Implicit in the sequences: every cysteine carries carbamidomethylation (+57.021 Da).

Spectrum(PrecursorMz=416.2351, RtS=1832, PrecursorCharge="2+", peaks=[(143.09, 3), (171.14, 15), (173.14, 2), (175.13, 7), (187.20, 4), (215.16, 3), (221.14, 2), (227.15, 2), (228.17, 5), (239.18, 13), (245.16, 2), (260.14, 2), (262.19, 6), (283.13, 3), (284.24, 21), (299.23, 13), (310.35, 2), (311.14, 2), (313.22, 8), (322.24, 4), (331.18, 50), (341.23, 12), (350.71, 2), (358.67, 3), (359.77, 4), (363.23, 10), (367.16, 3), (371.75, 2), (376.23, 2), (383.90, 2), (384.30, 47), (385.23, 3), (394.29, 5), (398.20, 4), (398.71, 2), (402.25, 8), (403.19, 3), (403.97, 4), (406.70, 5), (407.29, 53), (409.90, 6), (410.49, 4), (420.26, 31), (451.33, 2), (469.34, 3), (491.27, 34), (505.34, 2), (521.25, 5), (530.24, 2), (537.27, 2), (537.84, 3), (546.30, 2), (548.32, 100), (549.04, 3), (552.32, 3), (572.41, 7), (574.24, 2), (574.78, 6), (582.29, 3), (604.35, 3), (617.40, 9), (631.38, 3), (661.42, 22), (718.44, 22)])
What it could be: {"LGLGAGTSR": "very high, 99%"}
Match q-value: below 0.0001 | Protein: Cell division protein FtsZ (AB1Y20_002666, A0AB34JC20) | Location: 98-106 | Order not fixed by the main ion series: none
Identified fragments:
* 548.32 = y6
* 407.29 = prec-H2O²⁺
* 331.18 = y7²⁺
* 491.27 = y5
* 420.26 = y4
* 661.42 = y7
* 718.44 = y8
* 284.24 = b3
* 171.14 = b2
* 341.23 = b4
* 363.23 = y3
* 402.25 = y4-H2O
* 313.22 = a4
* 175.13 = y1
* 262.19 = y2
* 394.29 = b5-H2O
* 469.34 = b6
* 552.32 = b7-H2O
* 143.09 = a2
* 530.24 = y6-H2O
* 451.33 = b6-H2O

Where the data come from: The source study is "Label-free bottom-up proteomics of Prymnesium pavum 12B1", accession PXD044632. The analysed material came from Prymnesium parvum. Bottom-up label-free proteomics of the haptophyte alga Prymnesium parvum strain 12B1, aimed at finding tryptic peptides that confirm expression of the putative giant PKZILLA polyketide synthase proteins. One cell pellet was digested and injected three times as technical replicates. Recorded for this sample: strain: 12B1; material: lyophilized cell pellet; extract: tryptic peptides (urea/SDS lysate). The digestion used trypsin. Recorded with CID fragmentation (instrument: Orbitrap Fusion). Low-resolution MS/MS; allow 0.5 m/z on fragment masses.